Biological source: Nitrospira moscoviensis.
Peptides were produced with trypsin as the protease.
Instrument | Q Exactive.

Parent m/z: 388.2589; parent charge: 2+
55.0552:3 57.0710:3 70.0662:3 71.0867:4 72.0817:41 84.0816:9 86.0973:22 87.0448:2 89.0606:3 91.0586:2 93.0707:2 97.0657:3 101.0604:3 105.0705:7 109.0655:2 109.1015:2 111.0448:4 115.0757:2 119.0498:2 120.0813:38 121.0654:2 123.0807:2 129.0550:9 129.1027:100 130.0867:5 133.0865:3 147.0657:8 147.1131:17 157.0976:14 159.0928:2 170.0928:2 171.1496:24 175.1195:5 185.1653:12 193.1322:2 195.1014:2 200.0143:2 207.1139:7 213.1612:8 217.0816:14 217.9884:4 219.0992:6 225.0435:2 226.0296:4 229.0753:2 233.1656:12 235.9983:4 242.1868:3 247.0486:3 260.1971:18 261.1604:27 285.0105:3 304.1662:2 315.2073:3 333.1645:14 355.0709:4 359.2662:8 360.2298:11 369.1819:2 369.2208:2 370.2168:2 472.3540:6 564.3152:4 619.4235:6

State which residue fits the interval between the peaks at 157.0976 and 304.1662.
With a residue mass of 147.0684, phenylalanine (F) matches the gap of 147.0686.

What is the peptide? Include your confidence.
GVFLVLK - 99%

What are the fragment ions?
72.08 → immonium V
84.08 → immonium K-NH3
86.10 → immonium L/I
120.08 → immonium F
129.10 → a2
130.09 → y1-NH3
147.11 → y1
157.10 → b2
185.17 → int LV-CO
213.16 → int LV
233.17 → int FL-CO
242.19 → y2-H2O
260.20 → y2
261.16 → int FL
304.17 → b3
359.27 → y3
360.23 → int VFL
472.35 → y4
619.42 → y5